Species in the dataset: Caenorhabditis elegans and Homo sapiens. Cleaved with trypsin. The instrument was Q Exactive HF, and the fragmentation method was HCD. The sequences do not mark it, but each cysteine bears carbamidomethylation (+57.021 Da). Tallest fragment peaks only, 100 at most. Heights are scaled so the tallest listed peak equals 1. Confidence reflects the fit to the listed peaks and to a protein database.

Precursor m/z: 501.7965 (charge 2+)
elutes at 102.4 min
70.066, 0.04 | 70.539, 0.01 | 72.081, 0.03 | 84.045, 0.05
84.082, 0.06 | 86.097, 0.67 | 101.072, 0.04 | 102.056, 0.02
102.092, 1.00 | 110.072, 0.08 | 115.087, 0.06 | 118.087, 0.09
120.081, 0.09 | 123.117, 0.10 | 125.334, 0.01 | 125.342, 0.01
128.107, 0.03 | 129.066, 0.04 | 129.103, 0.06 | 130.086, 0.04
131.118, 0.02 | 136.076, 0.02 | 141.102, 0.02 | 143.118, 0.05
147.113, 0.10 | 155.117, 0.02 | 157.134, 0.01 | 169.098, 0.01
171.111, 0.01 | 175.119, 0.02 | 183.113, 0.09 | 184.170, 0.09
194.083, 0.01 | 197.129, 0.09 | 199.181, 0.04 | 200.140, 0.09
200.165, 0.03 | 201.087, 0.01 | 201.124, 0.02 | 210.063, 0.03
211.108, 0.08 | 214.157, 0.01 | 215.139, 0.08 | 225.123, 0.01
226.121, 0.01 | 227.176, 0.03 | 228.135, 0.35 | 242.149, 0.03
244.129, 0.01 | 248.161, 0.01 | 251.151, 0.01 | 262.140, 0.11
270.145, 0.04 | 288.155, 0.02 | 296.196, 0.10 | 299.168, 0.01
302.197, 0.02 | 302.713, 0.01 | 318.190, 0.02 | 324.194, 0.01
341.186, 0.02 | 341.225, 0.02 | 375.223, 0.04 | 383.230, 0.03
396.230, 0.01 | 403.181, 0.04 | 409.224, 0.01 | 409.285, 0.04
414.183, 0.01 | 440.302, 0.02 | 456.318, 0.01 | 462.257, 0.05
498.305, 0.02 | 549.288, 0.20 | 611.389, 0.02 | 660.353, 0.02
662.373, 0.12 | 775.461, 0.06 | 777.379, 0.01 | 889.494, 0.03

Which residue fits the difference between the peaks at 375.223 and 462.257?
The gap is 87.034, which matches serine (S), residue mass 87.032.

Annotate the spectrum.
86.097 [imm L/I], 228.135 [b2+], 549.288 [y5+], 662.373 [y6+], 262.140 [y2+], 147.113 [y1+], 200.140 [a2+], 211.108 [b2-NH3+], 84.082 [imm K-NH3], 129.103 [y1-H2O+], 775.461 [y7+], 462.257 [y4+], 270.145 [internal-ISS-H2O], 130.086 [y1-NH3+], 403.181 [internal-SSLD], 375.223 [y3+], 889.494 [y8+], 288.155 [internal-ISS], 244.129 [y2-H2O+], 324.194 [b3-NH3+]

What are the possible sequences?
LNIISSLDK
P(correct): 99%

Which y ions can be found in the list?
y1, y2, y3, y4, y5, y6, y7 and y8.

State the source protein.
Probable serine/threonine-protein phosphatase PP2A regulatory subunit (paa-1, Q09543, Caenorhabditis elegans), residues 384 to 392.

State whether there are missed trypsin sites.
Missed cleavages: none.

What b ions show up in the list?
b2.